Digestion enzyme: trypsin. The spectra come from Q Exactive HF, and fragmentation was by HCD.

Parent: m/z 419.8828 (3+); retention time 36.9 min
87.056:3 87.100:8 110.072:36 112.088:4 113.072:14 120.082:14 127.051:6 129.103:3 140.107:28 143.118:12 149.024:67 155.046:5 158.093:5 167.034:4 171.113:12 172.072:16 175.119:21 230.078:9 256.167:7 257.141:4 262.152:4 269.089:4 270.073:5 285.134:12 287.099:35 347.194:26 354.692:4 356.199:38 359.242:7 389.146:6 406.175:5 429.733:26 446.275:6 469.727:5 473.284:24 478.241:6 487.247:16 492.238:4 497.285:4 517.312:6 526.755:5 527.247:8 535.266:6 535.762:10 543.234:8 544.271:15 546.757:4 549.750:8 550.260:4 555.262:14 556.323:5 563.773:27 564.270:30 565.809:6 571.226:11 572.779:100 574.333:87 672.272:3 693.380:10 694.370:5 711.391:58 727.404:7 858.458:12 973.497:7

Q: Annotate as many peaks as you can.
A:
175.12,y1 +R
359.24,y2 +K[Propionyl]
473.28,y3 +N
574.33,y4 +T
711.39,y5 +H
356.20,y5++
858.46,y6 +F
429.73,y6++
487.25,y7++ +D
544.27,y8++ +N
572.78,y9++ +G
171.11,b2 +LG
158.09,y1-NH3
556.32,y4-H2O
693.38,y5-H2O
694.37,y5-NH3
347.19,y5-H2O++
478.24,y7-H2O++
535.27,y8-H2O++
563.77,y9-H2O++
564.27,y9-NH3++
143.12,a2
172.07,int GN
230.08,int ND
257.14,int FH-CO
285.13,int FH
287.10,int GND
87.06,N immonium
110.07,H immonium
112.09,R-NH3 immonium
120.08,F immonium

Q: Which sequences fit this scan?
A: LGNDFHTNK[Propionyl]R
Estimated probability: 0.90

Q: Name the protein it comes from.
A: Small ribosomal subunit protein eS17 (RPS17, P08708), residues 24 to 33.

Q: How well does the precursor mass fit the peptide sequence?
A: Compared with the calculated m/z (419.8827), the error amounts to +0.3 ppm.

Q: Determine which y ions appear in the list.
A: y1, y2, y3, y4, y5, y6, y7, y8 and y9.